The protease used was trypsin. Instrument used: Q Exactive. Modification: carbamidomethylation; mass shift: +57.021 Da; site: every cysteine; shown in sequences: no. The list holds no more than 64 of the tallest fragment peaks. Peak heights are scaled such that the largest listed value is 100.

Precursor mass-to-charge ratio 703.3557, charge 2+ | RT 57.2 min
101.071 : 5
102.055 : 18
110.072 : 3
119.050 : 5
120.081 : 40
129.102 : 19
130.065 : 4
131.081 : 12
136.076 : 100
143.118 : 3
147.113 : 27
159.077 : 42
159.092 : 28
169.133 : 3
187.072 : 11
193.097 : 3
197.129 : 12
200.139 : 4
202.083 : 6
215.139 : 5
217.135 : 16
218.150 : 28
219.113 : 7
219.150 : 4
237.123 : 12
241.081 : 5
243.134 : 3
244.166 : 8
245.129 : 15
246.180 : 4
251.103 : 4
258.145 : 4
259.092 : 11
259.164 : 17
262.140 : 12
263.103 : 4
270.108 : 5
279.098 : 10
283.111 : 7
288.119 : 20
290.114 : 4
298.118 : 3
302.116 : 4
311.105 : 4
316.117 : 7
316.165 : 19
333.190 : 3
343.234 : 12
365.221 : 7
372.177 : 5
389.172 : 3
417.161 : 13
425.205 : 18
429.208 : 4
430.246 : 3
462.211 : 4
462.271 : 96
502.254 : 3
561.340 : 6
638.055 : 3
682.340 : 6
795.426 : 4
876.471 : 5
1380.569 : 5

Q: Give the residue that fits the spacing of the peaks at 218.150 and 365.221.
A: A residue mass of 147.068, that of phenylalanine (F), matches the observed gap of 147.071.

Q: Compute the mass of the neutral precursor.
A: It comes to 1404.697 Da, via (m/z − 1.00728) × 2.

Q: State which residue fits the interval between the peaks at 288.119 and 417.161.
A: Measured gap 129.042 versus residue mass 129.043: a match to glutamate (E).

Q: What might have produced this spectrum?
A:
1. TGEEIEWVPFAK (prob. 0.99)

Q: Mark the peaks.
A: imm E 102.055; imm F 120.081; y1-H2O 129.102; a2 131.081; y1 147.113; b2 159.077; imm W 159.092; int VP-CO 169.133; int GE 187.072; int VP 197.129; y2-H2O 200.139; int EI-CO 215.139; int PF-CO 217.135; y2 218.150; int FA 219.113; int EE-H2O 241.081; int EI 243.134; int PF 245.129; int EE 259.092; b3-H2O 270.108; b3 288.119; int GEE 316.117; int PFA 316.165; y3 365.221; int EEI 372.177; b4 417.161; y4 462.271; y5 561.340; y7 876.471

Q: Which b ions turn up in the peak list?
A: b2, b3 and b4.

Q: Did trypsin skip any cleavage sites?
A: No missed sites.

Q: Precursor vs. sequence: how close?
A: The calculated m/z comes out at 703.3535, for an error of +3.1 ppm.

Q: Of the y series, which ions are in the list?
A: y1, y2, y3, y4, y5 and y7.